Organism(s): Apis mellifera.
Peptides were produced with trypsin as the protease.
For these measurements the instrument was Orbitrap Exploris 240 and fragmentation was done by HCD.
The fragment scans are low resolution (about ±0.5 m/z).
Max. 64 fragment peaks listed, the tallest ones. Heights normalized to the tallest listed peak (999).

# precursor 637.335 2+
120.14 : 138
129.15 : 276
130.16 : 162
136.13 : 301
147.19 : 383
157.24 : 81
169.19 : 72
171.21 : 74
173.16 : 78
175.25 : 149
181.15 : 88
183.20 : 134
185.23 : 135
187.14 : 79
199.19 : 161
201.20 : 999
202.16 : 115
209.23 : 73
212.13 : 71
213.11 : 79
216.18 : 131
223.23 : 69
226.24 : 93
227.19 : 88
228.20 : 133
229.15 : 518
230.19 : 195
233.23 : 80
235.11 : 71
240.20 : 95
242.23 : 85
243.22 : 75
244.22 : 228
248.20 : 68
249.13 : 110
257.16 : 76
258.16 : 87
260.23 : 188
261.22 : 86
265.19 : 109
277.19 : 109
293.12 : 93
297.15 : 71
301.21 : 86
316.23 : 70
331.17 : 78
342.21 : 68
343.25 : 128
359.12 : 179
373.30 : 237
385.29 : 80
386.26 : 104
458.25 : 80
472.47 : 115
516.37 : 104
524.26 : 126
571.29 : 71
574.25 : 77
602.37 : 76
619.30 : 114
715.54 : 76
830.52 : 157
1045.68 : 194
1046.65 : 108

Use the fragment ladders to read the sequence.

The precursor is at m/z 637.335, its charge is 2+, and its neutral mass is 1272.655 Da.

y series, read from the C-terminus, beginning at water plus a proton (19.018):
y1 147.19: +128.17 = K/Q
y2 260.23: +113.04 = L/I
y3 373.30: +113.07 = L/I
y4 472.47: +99.17 = V
y6 715.54: +243.07 = a gap that could be D + K/Q, or E + N, or G + W, or R + S
y7 830.52: +114.98 = D
y9 1045.68: +215.16 = a gap that could be K/Q + S, or N + T
Spacing between the final y ion and MH+: 227.98 = a gap that could be D + L/I, or E + V, or M + P, or N + N

For the b series, read from the N-terminus and start from a proton (1.007):
b2 229.15: +228.14 = a gap that could be D + L/I, or E + V, or M + P, or N + N
b3 316.23: +87.08 = S

From b 316.23, y 830.52 and the neutral mass: 127.92 = K/Q

So far the sequence reads <228.14>S(K/Q)D<243.07>VLL(K/Q), with masses in place of the unread parts. Any L could be I.

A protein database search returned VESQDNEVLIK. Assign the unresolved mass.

228.14 Da is VE, whose residues add up to 228.111.
243.07 Da is NE, whose residues add up to 243.086.
The peptide's calculated mass is 1272.656 Da.

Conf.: 0.99
Matched peaks:
129.15 → y1-H2O
147.19 → y1
201.20 → a2
212.13 → b2-NH3
229.15 → b2
242.23 → y2-H2O
260.23 → y2
301.21 → y5++
316.23 → b3
373.30 → y3
472.47 → y4
715.54 → y6
830.52 → y7
1045.68 → y9
1046.65 → y9 M+1